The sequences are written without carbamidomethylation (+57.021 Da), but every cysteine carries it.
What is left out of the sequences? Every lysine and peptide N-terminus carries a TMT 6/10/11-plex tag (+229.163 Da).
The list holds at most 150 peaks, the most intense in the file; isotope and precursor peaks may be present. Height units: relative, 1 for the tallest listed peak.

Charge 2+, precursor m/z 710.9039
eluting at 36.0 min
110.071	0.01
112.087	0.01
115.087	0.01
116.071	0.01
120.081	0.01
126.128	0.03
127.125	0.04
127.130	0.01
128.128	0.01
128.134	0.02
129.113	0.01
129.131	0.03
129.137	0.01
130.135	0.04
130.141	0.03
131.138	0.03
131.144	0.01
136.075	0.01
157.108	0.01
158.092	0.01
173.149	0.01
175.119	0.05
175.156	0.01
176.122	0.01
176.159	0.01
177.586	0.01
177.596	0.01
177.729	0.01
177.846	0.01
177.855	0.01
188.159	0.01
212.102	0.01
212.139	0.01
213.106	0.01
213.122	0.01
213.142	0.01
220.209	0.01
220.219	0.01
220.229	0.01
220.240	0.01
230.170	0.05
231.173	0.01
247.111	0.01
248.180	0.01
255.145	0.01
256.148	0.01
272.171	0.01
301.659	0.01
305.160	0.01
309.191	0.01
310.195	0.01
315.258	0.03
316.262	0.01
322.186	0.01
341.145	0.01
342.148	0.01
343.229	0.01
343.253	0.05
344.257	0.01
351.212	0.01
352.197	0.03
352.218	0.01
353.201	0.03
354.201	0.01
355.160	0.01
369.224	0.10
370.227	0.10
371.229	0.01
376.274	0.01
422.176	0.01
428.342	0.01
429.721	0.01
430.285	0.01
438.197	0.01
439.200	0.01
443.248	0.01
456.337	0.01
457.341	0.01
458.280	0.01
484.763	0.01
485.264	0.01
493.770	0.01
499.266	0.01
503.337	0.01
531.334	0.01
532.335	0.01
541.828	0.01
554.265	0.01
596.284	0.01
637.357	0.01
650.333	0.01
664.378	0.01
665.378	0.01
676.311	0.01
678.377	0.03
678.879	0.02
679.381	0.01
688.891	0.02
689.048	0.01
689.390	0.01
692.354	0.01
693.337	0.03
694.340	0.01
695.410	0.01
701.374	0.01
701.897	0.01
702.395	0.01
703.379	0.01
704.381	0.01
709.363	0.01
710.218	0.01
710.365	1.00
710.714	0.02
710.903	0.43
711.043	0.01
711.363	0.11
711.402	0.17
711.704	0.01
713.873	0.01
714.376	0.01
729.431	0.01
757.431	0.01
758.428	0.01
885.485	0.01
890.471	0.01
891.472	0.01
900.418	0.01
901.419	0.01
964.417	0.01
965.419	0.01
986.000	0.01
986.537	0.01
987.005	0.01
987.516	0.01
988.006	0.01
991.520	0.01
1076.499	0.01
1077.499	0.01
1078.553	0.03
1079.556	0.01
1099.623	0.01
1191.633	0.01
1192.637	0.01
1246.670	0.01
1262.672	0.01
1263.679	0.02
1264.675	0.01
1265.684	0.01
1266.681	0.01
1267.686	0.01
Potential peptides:
- ISTPEQTIFR | 99%
Modified residues: only the fixed ones
Molecular formula: C61[13C]4H106N15[15N]O19
Bonds covered: 8 of 9
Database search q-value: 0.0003
Source protein: (Fe-S)-binding protein (DQK91_07080, A0A6P1ZIN7)
Residues the ladder does not order: P4-E5
Assignments: 112.087: R-NH3 immonium | 120.081: F immonium | 126.128: reporter ion | 127.125: reporter ion | 127.130: reporter ion | 128.128: reporter ion | 128.134: reporter ion | 129.113: R immonium | 129.131: reporter ion | 129.137: reporter ion | 130.135: reporter ion | 130.141: reporter ion | 131.138: reporter ion | 131.144: reporter ion | 157.108: y1-H2O | 158.092: y1-NH3 | 175.119: y1 | 176.122: y1 iso1 | 230.170: whole tag | 231.173: whole tag iso1 | 305.160: y2-NH3 | 315.258: a1 | 316.262: a1 iso1 | 322.186: y2 | 343.253: b1 | 344.257: b1 iso1 | 355.160: int(PEQ) | 430.285: b2 | 503.337: a3 | 531.334: b3 | 532.335: b3 iso1 | 664.378: y5 | 665.378: y5 iso1 | 701.897: precursor-H2O^2+ | 702.395: precursor-H2O^2+ iso1 | 710.903: precursor^2+ | 711.402: precursor^2+ iso1 | 729.431: a5 | 757.431: b5 | 758.428: b5 iso1 | 885.485: b6 | 890.471: y7 | 891.472: y7 iso1 | 986.537: b7 | 991.520: y8 | 1078.553: y9 | 1079.556: y9 iso1 | 1099.623: b8

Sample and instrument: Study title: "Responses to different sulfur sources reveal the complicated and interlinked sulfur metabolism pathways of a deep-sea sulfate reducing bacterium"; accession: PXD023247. Origin (species): Oceanidesulfovibrio marinus. Conditions of this sample: run type: fraction series; strain: CS1; material: cells. The protein sample was treated with trypsin for digestion. Acquired on Q Exactive Plus with HCD.